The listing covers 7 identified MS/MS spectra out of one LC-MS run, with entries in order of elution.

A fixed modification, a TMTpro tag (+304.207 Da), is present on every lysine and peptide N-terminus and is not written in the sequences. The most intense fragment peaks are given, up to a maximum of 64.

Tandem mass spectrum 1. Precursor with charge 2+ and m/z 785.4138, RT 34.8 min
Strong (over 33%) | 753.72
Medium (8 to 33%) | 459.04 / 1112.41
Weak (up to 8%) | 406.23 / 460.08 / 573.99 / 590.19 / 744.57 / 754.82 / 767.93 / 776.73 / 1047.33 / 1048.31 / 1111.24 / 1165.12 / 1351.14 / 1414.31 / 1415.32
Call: TIAM(+15.99)ASTDGVQR
Certainty: strong
Modifications: oxidation on M4; Formula: C58[13C]7H113N17[15N]2O23S; Residues whose order the peaks leave open: T1-A3, M4-D8, G9-R12
Annotation: y4+ at 459.04; b3+ at 590.19; b8+ at 1111.24

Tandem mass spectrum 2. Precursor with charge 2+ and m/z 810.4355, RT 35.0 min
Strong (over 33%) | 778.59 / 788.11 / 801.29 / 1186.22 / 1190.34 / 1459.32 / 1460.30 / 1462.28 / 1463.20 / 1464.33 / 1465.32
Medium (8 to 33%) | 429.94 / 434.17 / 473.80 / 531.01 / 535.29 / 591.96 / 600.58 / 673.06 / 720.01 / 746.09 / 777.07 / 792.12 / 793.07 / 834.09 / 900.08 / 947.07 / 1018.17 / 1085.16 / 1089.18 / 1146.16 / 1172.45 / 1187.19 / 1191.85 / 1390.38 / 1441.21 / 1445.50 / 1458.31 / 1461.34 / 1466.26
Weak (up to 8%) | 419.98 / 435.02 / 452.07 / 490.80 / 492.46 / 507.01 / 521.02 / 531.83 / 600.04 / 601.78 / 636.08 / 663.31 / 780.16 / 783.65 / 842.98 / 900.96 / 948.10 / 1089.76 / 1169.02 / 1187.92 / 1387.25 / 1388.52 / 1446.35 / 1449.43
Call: ETGQGGLAATPTGR
Certainty: very strong
Modifications: only the fixed ones; Formula: C61[13C]7H115N19[15N]2O24; Residues whose order the peaks leave open: P11-T12
Annotation: y4+ at 429.94; y5+ at 531.01; y7+ at 673.06; y9+ at 842.98; y10+ at 900.08; y12+ at 1085.16; y13+ at 1186.22; b3+ at 591.96; b4+ at 720.01; b5+ at 777.07; b6+ at 834.09; b7+ at 947.07; b8+ at 1018.17; b9+ at 1089.18; b10+ at 1190.34; b12+ at 1388.52; b13+ at 1445.50; a2+ at 507.01; p-H2O++ at 801.29; y5+ 13C at 531.83; y10+ 13C at 900.96; b7+ 13C at 948.10; y13+ 13C at 1187.19; b13+ 13C at 1446.35

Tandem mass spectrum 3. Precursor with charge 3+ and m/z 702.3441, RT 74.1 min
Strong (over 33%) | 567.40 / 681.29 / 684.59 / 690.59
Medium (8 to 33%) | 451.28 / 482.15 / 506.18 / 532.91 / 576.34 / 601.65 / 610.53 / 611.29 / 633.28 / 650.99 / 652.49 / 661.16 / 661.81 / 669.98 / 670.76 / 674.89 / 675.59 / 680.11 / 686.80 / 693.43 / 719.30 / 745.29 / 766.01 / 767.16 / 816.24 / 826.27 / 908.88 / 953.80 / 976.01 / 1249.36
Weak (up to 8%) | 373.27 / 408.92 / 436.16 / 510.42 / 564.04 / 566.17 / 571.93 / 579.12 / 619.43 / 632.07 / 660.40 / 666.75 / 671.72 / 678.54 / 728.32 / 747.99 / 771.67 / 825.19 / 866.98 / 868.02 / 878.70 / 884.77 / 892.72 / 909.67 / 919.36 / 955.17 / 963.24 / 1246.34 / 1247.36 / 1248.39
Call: DVILAM(+15.99)TSSTDSQM(+15.99)NR
Certainty: strong
Modifications: oxidation on M6 and oxidation on M14; Formula: C78[13C]7H146N22[15N]2O33S2; Residues whose order the peaks leave open: D1-I3, T7-S8, N15-R16
Annotation: y3+ at 436.16; y4+ at 564.04; y5+ at 650.99; y6+ at 766.01; y7+ at 866.98; b3+ at 632.07; b4+ at 745.29; b5+ at 816.24; b6+ at 963.24; b8++ at 576.34; b10++ at 669.98; b14++ at 908.88; b8-H2O++ at 567.40; b9-H2O++ at 610.53; b10-H2O++ at 661.16; b13-H2O++ at 826.27

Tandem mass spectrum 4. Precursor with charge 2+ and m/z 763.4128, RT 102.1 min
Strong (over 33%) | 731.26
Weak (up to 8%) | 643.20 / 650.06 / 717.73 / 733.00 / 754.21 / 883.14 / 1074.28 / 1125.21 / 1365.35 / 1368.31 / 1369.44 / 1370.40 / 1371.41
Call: M(+15.99)SNTELELLR
Certainty: strong
Modifications: oxidation on M1; Formula: C58[13C]7H113N15[15N]2O22S; Residues whose order the peaks leave open: M1-E5, L6-R10
Annotation: b5+ at 883.14

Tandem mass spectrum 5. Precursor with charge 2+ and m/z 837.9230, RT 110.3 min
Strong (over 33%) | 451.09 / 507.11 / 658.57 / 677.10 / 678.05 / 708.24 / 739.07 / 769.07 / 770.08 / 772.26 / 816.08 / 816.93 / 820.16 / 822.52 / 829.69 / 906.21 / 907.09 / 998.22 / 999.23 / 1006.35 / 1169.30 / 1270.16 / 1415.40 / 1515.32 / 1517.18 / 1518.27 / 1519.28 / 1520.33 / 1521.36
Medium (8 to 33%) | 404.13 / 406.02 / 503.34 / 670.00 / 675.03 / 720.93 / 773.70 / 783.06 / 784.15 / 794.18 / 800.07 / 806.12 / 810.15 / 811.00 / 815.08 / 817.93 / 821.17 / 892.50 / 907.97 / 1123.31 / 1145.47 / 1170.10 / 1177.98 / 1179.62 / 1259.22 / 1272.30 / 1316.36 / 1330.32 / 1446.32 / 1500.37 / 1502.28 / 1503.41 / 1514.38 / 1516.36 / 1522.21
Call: TFTDNDFLAGNR
Certainty: strong
Modifications: only the fixed ones; Formula: C67[13C]7H112N18[15N]2O24; Residues whose order the peaks leave open: F2-D4, N5-D6, L8-N11
Annotation: y6+ at 677.10; y8+ at 906.21; b1+ at 406.02; b4+ at 769.07; b6+ at 998.22; b7+ at 1145.47; b11+ at 1500.37

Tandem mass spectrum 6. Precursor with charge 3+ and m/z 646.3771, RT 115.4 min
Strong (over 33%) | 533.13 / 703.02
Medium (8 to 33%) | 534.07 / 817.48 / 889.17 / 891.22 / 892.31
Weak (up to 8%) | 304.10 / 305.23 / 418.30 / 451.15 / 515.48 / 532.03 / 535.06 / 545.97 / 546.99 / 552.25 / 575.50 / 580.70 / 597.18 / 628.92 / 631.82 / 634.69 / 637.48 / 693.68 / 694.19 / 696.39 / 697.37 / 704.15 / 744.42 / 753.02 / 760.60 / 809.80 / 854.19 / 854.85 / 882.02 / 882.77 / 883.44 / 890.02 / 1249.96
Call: IDPSKLELEER
Certainty: very strong
Modifications: only the fixed ones; Formula: C73[13C]14H147N17[15N]4O27; Residues whose order the peaks leave open: I1-D2, P3-K5, L8-E9
Annotation: y2+ at 304.10; y9++ at 703.02; b2+ at 533.13; b5++ at 575.50; b6++ at 631.82; b7++ at 696.39; b9++ at 817.48; b10++ at 882.02; b2+ 13C at 534.07

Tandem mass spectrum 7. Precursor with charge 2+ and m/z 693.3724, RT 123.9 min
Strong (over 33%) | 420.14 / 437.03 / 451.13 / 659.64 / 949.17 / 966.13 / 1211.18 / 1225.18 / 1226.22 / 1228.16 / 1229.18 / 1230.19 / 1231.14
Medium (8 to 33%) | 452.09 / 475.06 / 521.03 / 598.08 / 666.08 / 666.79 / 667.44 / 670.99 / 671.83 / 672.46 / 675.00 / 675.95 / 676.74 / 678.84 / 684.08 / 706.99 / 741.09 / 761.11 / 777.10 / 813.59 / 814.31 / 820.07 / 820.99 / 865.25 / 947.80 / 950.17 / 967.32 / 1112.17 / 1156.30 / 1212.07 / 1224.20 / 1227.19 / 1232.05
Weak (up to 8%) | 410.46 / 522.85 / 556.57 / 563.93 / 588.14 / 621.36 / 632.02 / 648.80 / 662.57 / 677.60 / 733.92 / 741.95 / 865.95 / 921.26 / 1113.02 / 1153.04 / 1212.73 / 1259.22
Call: DTWIEYVR
Certainty: very strong
Modifications: only the fixed ones; Formula: C58[13C]7H97N13[15N]2O18; Residues whose order the peaks leave open: none
Annotation: y3+ at 437.03; y6+ at 865.25; y7+ at 966.13; b2+ at 521.03; b3+ at 706.99; b4+ at 820.07; b5+ at 949.17; b6+ at 1112.17; b7+ at 1211.18; a5+ at 921.26; p-H2O++ at 684.08; b4+ 13C at 820.99; b5+ 13C at 950.17; y7+ 13C at 967.32; b6+ 13C at 1113.02; b7+ 13C at 1212.07

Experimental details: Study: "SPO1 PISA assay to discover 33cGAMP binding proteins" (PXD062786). Taxon: Bacillus phage SPO1. Recorded for this sample: material: phage-infected cell lysate; extract: soluble protein after heat treatment (PISA); multiplexed conditions: buffer control, 3′3′-cGAMP 200 µM, 3′3′-cGG 200 µM; heat gradient 48–58 °C. Enzyme: trypsin. MS2 spectra: CID, acquired on Orbitrap Eclipse. Expect fragment mass errors of up to 0.5 m/z.